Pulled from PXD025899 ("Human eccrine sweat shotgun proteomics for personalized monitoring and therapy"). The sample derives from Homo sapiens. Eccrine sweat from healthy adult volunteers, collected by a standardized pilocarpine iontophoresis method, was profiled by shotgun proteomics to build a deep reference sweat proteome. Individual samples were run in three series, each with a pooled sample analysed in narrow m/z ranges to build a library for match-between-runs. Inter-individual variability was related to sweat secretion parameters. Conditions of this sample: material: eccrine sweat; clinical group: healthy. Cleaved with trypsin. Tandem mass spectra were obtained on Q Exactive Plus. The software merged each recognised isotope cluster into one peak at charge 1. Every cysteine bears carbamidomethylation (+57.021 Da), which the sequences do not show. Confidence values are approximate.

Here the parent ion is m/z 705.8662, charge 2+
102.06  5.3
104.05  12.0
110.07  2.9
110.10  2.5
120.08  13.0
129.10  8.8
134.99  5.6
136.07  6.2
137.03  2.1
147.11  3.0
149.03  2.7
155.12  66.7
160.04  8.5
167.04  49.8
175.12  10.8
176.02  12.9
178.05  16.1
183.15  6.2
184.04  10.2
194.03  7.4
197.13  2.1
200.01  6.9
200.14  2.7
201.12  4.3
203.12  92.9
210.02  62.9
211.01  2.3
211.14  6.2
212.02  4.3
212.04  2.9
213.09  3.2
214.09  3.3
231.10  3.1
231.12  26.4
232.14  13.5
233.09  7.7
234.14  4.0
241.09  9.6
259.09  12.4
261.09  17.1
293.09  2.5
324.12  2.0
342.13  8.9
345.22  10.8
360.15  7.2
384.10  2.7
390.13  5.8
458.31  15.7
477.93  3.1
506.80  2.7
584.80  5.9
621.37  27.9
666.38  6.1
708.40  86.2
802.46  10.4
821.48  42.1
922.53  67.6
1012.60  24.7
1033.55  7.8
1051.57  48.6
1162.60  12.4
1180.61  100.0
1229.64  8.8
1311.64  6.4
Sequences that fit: {"VMEETLSYLLGR": "firm"}
Error: -3.3 ppm | Intensity explained: 61% | Bond coverage: 10 of 11 | Protein: Arginase-1 (ARG1, P05089) | Location: 211-222 | Organism: Homo sapiens | Observed mass: 1409.718 Da | Order not fixed by the main ion series: V1-M2
Annotated peaks: E immonium 102.06, M immonium 104.05, Y immonium 136.07, y1 175.12, int. LS 201.12, a2 203.12, int. ET-18 213.09, int. ET 231.10, b2 231.12, y2 232.14, int. ME-28 233.09, int. EE 259.09, int. ME 261.09, y3 345.22, int. MEE 390.13, y4 458.31, y5 621.37, y6 708.40, y7 821.48, y8 922.53, y9-18 1033.55, y9 1051.57, y10-18 1162.60, y10 1180.61